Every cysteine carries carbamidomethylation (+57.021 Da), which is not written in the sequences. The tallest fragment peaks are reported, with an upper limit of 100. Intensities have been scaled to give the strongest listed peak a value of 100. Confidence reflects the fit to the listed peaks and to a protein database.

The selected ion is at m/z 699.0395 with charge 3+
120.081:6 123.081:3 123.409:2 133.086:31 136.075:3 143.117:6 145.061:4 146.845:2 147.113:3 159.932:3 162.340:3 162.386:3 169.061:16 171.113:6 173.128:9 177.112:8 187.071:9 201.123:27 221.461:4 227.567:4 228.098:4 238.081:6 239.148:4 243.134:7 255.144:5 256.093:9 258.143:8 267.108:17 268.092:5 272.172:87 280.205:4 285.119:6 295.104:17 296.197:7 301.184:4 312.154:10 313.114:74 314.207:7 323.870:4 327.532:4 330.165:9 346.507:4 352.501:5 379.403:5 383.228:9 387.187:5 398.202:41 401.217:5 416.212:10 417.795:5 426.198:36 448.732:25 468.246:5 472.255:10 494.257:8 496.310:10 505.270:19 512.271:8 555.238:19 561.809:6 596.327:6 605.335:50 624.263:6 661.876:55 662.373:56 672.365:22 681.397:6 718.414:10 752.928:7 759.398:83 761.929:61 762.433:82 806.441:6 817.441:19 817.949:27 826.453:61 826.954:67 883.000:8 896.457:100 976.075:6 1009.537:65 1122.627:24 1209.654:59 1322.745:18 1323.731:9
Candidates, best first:
  EGSGLESIISIIHSSLAEPR [99%]
Mods: none
Chemical formula: C90H151N25O32
Theoretical neutral mass: 2094.0957 Da
Mass error: +0.5 ppm
Share of listed intensity explained: 82%
Bonds covered: 15 of 19
Taxon: Homo sapiens
Stretches of unproven order: E1-G2, S3-G4, S15-L16, P19-R20
Explained peaks: internal-GL-CO (143.117); internal-GS (145.061); b2-H2O (169.061); internal-GL (171.113); internal-SI-CO (173.128); b2 (187.071); internal-SI (201.123); internal-LE (243.134); y2-NH3 (255.144); b3-H2O (256.093); internal-SGL (258.143); y2 (272.172); internal-SII-H2O (296.197); internal-LES-H2O (312.154); b4-H2O (313.114); internal-SII (314.207); internal-LES (330.165); internal-SGLE (387.187); y3 (401.217); b5-H2O (426.198); y8++ (448.732); y4 (472.255); y9++ (505.270); b6-H2O (555.238); y10++ (561.809); y11-H2O++ (596.327); y11++ (605.335); y12++ (661.876); y12++ M+1 (662.373); y6 (672.365); y13++ (718.414); y14-H2O++ (752.928); y7 (759.398); y14++ (761.929); y14++ M+1 (762.433); y15-H2O++ (817.441); y15-NH3++ (817.949); y15++ (826.453); y15++ M+1 (826.954); y16++ (883.000); y8 (896.457); y9 (1009.537); y10 (1122.627); y11 (1209.654); y12 (1322.745)

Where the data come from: The sample under study is from Homo sapiens. Sample details: run type: fraction series; strain: HEK293; material: cells; fraction: 10. The experiment used HCD for fragmentation.